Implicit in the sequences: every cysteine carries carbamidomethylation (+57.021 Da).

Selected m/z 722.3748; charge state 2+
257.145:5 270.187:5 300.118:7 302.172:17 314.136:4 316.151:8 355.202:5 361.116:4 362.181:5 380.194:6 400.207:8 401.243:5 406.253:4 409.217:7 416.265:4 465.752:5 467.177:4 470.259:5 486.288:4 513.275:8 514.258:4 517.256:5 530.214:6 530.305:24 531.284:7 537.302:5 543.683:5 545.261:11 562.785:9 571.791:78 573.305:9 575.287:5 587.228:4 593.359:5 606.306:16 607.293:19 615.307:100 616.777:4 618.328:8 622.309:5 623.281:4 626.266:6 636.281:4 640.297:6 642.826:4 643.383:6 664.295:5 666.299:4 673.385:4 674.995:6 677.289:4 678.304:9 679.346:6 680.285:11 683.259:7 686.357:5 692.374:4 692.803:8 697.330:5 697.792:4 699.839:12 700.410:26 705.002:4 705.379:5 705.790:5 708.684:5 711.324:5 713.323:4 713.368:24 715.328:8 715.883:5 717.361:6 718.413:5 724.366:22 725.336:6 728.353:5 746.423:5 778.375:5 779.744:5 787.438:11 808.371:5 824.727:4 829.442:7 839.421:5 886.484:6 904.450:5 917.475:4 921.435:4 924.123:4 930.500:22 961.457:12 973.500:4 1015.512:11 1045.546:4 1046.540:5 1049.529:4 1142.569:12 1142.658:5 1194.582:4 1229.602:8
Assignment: TISPDTEGINQLR
Certainty: 0.99
Other candidates: none
PTMs: none; Theoretical neutral mass: 1442.7365 Da; Mass error: -1.0 ppm; Matched intensity: 45%
Interpreted peaks: int SPD 300.118, b(3) 302.172, int PDT 314.136, y(3) 416.265, y(8)^2 465.752, y(4)-17 513.275, b(5) 514.258, y(4) 530.305, y(10)-18^2 562.785, y(10)^2 571.791, y(11)-18^2 606.306, b(6) 615.307, y(5) 643.383, y(6) 700.410, p-18^2 713.368, y(7) 829.442, y(8) 930.500, y(9) 1045.546, y(9) M+1 1046.540, y(10) 1142.569, y(11) 1229.602

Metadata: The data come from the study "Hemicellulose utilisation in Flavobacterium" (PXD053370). The material is from Flavobacterium sp. F52. Sample conditions: strain: DSM2064 (UW101); material: whole cells; medium: minimal A medium with xyloglucan. The peptides come from proteins digested with trypsin. Instrument: Orbitrap Fusion.